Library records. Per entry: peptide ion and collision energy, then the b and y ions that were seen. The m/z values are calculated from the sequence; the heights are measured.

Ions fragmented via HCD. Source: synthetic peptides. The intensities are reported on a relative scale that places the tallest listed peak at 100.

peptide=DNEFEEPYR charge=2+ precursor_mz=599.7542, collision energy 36
175.119 29 y1
230.077 63 b2
338.182 5 y2
359.120 21 b3
435.235 100 y3
564.278 52 y4
693.320 82 y5
840.389 74 y6
969.431 29 y7

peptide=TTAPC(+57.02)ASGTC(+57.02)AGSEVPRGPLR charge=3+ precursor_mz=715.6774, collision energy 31
175.119 4 y1
203.103 7 b2
397.753 4 y7(2+)
534.301 3 y10(2+)
569.820 3 y11(2+)
649.835 5 y12(2+)
700.359 8 y13(2+)
728.870 23 y14(2+)
772.386 51 y15(2+)
807.904 57 y16(2+)
887.920 41 y17(2+)
936.446 100 y18(2+)
971.965 19 y19(2+)

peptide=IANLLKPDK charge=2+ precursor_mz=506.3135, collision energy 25
147.113 23 y1
185.128 73 b2
262.140 3 y2
299.171 56 b3
357.231 2 y6(2+)
359.193 53 y3
412.255 33 b4
414.253 100 y7(2+)
449.771 91 y8(2+)
487.287 36 y4
525.340 17 b5
600.372 58 y5
653.434 2 b6
713.456 23 y6
827.499 68 y7
865.514 12 b8
898.536 28 y8

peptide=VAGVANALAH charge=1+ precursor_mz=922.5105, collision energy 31
156.077 85 y1
171.113 6 b2
227.114 95 y2
228.134 35 b3
327.203 27 b4
340.198 70 y3
398.240 33 b5
411.235 55 y4
512.283 25 b6
525.278 54 y5
583.320 100 b7
596.315 54 y6
695.383 7 y7
696.404 53 b8
752.405 34 y8
767.441 37 b9
823.442 11 y9

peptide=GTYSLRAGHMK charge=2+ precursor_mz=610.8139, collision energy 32
147.113 42 y1
159.076 12 b2
278.153 65 y2
322.140 4 b3
375.201 3 b7(2+)
409.172 5 b4
415.212 10 y3
450.248 16 y8(2+)
472.234 100 y4
531.779 50 y9(2+)
537.761 33 b10(2+)
543.271 13 y5
582.303 16 y10(2+)
678.357 11 b6
699.372 15 y6
749.394 5 b7
806.416 28 b8
812.456 15 y7
899.488 49 y8
943.474 86 b9
1062.551 24 y9
1074.515 31 b10

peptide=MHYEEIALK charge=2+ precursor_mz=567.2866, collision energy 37
147.113 42 y1
260.197 23 y2
269.107 100 b2
331.234 23 y3
432.170 21 b3
444.318 10 y4
501.766 22 y8(2+)
561.213 8 b4
573.361 7 y5
690.255 26 b5
702.403 11 y6
803.339 14 b6
865.467 35 y7
874.376 8 b7
1002.525 5 y8

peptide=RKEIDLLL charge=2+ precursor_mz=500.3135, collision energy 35
132.102 18 y1
245.186 17 y2
264.169 2 b4(2+)
285.203 2 b2
321.682 18 b5(2+)
378.224 40 b6(2+)
414.246 7 b3
434.766 6 b7(2+)
527.330 17 b4
642.357 100 b5
755.441 98 b6
868.525 20 b7

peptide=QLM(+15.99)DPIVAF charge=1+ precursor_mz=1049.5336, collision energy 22
242.150 2 b2
336.192 1 y3
389.185 6 b3
504.212 14 b4
546.329 30 y5
601.265 4 b5
661.356 8 y6
714.349 38 b6
808.391 8 y7
813.417 100 b7
884.455 85 b8
921.475 1 y8

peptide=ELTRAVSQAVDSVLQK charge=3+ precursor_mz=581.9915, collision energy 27
147.113 7 y1
243.134 4 b2
275.171 8 y2
379.214 1 b7(2+)
388.255 11 y3
394.729 9 y7(2+)
430.248 2 y8(2+)
443.243 12 b8(2+)
478.762 21 b9(2+)
487.324 5 y4
494.277 1 y9(2+)
528.296 2 b10(2+)
537.793 2 y10(2+)
571.320 3 b5
574.356 21 y5
629.325 2 b12(2+)
670.388 13 b6
689.383 100 y6
700.896 2 y13(2+)
751.420 19 y14(2+)
757.420 8 b7
788.451 50 y7
859.488 35 y8
885.479 13 b8
956.516 26 b9
987.547 2 y9
1074.579 5 y10

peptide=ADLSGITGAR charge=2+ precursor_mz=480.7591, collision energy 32
175.119 7 y1
187.071 15 b2
300.155 8 b3
303.178 9 y3
387.187 7 b4
404.225 33 y4
444.209 3 b5
517.309 12 y5
557.293 1 b6
574.331 69 y6
661.363 100 y7
774.447 18 y8
889.474 4 y9

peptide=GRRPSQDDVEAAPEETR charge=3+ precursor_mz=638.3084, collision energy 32
175.119 9 y1
185.619 2 b3(2+)
276.167 36 y2
316.156 9 y5(2+)
341.691 2 b6(2+)
351.674 1 y6(2+)
370.231 4 b3
399.204 55 b7(2+)
405.209 7 y3
456.718 100 b8(2+)
506.252 4 b9(2+)
534.252 2 y4
570.773 18 b10(2+)
606.292 13 b11(2+)
631.305 30 y5
641.810 24 b12(2+)
690.337 1 b13(2+)
702.342 12 y6
754.858 14 b14(2+)
772.347 2 y14(2+)
773.379 19 y7
797.401 2 b7
819.379 31 b15(2+)
850.398 2 y15(2+)
869.903 3 b16(2+)
902.421 11 y8
912.428 2 b8
1001.490 31 y9
1116.517 15 y10

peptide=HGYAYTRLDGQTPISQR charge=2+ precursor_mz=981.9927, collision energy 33
175.119 20 y1
195.088 10 b2
600.346 10 y5
886.474 100 y8
1077.511 70 b9

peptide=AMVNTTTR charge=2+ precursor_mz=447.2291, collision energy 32
175.119 8 y1
203.085 39 b2
276.167 4 y2
302.153 2 b3
377.214 8 y3
478.262 27 y4
592.305 88 y5
691.373 100 y6
822.414 6 y7

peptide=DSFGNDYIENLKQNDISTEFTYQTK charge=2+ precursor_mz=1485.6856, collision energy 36
147.113 11 y1
203.066 4 b2
248.160 58 y2
350.135 7 b3
376.219 64 y3
407.156 14 b4
521.199 20 b5
539.282 100 y4
636.226 39 b6
640.330 88 y5
787.398 77 y6
799.289 40 b7
851.918 4 y14(2+)
912.373 23 b8
916.441 31 y7
965.481 5 y16(2+)
1017.489 25 y8
1030.003 5 y17(2+)
1041.416 12 b9
1086.545 8 y18(2+)
1092.490 4 b19(2+)
1104.521 55 y9
1155.459 5 b10
1168.076 14 y19(2+)
1216.548 2 b21(2+)
1217.605 26 y10
1225.590 4 y20(2+)
1268.543 17 b11
1311.122 3 y22(2+)
1332.632 8 y11
1384.656 3 y23(2+)
1428.172 4 y24(2+)
1446.675 8 y12
1524.697 3 b13
1574.733 4 y13